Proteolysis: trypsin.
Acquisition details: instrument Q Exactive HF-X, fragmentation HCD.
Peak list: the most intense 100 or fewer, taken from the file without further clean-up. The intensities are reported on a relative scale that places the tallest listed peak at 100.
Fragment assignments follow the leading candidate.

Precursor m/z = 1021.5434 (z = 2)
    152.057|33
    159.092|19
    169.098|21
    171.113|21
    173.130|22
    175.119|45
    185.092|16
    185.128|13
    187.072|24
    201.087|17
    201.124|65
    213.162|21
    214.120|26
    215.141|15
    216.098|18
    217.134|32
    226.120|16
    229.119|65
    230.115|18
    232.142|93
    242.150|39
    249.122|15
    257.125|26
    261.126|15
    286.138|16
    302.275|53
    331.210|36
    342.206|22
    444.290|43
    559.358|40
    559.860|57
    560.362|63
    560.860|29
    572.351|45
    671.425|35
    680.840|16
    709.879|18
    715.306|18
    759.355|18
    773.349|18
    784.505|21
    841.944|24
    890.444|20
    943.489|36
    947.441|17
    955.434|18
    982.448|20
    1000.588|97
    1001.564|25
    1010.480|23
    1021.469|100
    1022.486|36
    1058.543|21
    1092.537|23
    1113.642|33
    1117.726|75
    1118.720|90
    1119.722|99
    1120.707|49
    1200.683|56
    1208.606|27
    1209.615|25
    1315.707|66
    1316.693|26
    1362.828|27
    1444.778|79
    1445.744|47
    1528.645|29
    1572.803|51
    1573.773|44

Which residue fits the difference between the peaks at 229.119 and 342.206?
Gap 113.087: leucine or isoleucine (L/I), residue mass 113.084.

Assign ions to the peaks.
y1 +R (175.12), y2 +G (232.14), y3 +V (331.21), y4 +L (444.29), y5 +Q (572.35), y6 +V (671.43), y7 +I (784.51), y9 +SE (1000.59), y10 +L (1113.64), y11 +S (1200.68), y12 +D (1315.71), y13 +E (1444.78), y14 +Q (1572.80), b2 +DI (229.12), b3 +L (342.21), y15-H2O^2+ (841.94), a2 (201.12)

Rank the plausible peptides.
DILQQEDSLSEIVQLVGR - confident, 99%

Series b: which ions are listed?
b2 and b3.

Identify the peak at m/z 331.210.
Ion: y3. m/z: 331.210. Corresponds to the last 3 residues (VGR), charge 1+.